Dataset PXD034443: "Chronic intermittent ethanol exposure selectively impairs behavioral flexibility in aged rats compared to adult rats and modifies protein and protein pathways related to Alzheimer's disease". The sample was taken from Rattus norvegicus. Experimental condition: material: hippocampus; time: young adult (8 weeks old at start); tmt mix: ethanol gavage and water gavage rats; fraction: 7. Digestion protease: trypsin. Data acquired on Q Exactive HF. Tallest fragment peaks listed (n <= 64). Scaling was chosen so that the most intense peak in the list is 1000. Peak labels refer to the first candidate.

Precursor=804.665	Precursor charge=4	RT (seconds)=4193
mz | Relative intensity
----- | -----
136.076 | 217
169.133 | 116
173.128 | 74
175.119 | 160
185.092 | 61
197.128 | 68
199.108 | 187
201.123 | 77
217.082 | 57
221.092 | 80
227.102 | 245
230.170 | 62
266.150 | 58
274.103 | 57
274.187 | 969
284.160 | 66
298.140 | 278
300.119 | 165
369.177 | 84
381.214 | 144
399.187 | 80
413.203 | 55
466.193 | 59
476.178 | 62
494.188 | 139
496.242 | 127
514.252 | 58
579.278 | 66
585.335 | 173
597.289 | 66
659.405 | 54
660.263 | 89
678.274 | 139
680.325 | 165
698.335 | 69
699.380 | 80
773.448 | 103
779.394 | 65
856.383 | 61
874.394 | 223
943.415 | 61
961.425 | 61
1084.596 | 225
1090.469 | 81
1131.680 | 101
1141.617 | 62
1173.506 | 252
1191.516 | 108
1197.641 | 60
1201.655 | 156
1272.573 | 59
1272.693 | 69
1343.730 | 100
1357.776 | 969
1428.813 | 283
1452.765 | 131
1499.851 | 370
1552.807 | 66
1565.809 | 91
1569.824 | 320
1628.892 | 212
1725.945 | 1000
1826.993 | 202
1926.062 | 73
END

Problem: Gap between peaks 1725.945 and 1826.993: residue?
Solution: The interval measures 101.048 and matches threonine (T), residue mass 101.048.

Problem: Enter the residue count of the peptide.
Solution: The peptide has 28 residues.

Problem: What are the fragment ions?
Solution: 136.076 is imm. Y, 169.133 is internal PV-CO, 173.128 is internal TV-CO, 175.119 is y1, 185.092 is internal PS, 197.128 is internal PV, 199.108 is internal TP, 201.123 is internal TV, 217.082 is internal SE, 221.092 is b2, 227.102 is internal EP, 266.150 is internal SPV-H2O, 274.103 is internal SGE, 274.187 is y2, 284.160 is internal SPV, 298.140 is internal PEA, 369.177 is internal PEAA, 381.214 is internal PSPV, 399.187 is internal TPEA, 413.203 is internal PVSE, 466.193 is a5, 476.178 is b5-H2O, 494.188 is b5, 514.252 is internal PVSET, 585.335 is y5, 597.289 is internal PSPVSE, 659.405 is internal PEK(+304.21), 660.263 is b7-H2O, 678.274 is b7, 699.380 is y6, 773.448 is internal PEK(+304.21)N, 856.383 is b9-H2O, 874.394 is b9, 943.415 is b10-H2O, 961.425 is b10, 1090.469 is b11, 1131.680 is y7, 1173.506 is b12-H2O, 1191.516 is b12, 1272.573 is b13-H2O, 1357.776 is y9, 1428.813 is y10, 1499.851 is y11, 1628.892 is y12, 1725.945 is y13, 1826.993 is y14, 1926.062 is y15

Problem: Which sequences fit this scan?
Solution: YGSGEPSPVSETVVTPEAAPEK(+304.21)NPVDVR (99%)

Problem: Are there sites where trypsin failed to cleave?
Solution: Missed cleavage count: 1; located after K22.

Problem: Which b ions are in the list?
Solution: b2, b5, b7, b9, b10, b11 and b12.